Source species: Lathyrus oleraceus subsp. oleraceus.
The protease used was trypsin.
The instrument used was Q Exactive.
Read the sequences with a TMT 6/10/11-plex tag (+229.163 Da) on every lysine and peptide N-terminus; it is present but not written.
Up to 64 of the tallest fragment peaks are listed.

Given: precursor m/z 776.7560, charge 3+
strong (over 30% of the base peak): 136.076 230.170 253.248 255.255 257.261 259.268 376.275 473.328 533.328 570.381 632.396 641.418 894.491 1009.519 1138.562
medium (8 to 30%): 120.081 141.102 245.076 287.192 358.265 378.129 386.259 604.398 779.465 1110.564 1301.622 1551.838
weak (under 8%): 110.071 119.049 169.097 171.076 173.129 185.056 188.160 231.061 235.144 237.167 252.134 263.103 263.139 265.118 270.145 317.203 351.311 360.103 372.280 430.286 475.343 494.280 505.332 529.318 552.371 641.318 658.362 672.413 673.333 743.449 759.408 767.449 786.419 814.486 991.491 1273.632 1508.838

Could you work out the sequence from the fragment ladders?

Precursor (3+) at m/z 776.7560: neutral mass 2327.246 Da.

The y series goes from the C-terminus, and its starting value is water plus a proton (19.018):
y1 376.275: +357.257 = K(+229.16)
y2 473.328: +97.053 = P
y3 570.381: +97.053 = P
y4 641.418: +71.037 = A
Last y ion to MH+: 1686.84 = an unassigned stretch

b series from the N-terminal end, starting value H+ (1.007):
b1 287.192: +286.185 = G with the terminal +229.16
b2 386.259: +99.067 = V
b3 533.328: +147.069 = F
b4 632.396: +99.068 = V
b5 779.465: +147.069 = F
b6 894.491: +115.026 = D
b7 1009.519: +115.028 = D
b8 1138.562: +129.043 = E
b9 1301.622: +163.060 = Y

Across the two ladders, b 1301.622 to the complement of y 641.418: 386.22 = an unassigned stretch

The steps fix GVFVFDDEY[386.22]APPK, where a mass stands for residues that they leave open.

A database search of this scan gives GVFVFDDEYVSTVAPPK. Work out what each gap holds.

The gap of 386.22 is VSTV, calculated 386.217.
Total: 2327.245 Da calculated, 2327.246 Da from the precursor.

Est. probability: 99%
Matched peaks:
- 376.275: y1
- 473.328: y2
- 237.167: y2²⁺
- 570.381: y3
- 641.418: y4
- 287.192: b1
- 386.259: b2
- 533.328: b3
- 632.396: b4
- 779.465: b5
- 894.491: b6
- 1009.519: b7
- 1138.562: b8
- 1301.622: b9
- 552.371: y3-H2O
- 358.265: a2
- 505.332: a3
- 604.398: a4
- 1110.564: a8
- 1273.632: a9
- 141.102: internal AP-CO
- 169.097: internal AP
- 231.061: internal DD
- 235.144: internal YV-CO
- 245.076: internal DE
- 263.103: internal FD
- 263.139: internal YV
- 360.103: internal DDE
- 378.129: internal FDD
- 120.081: F immonium
- 136.076: Y immonium
- 230.170: cleaved tag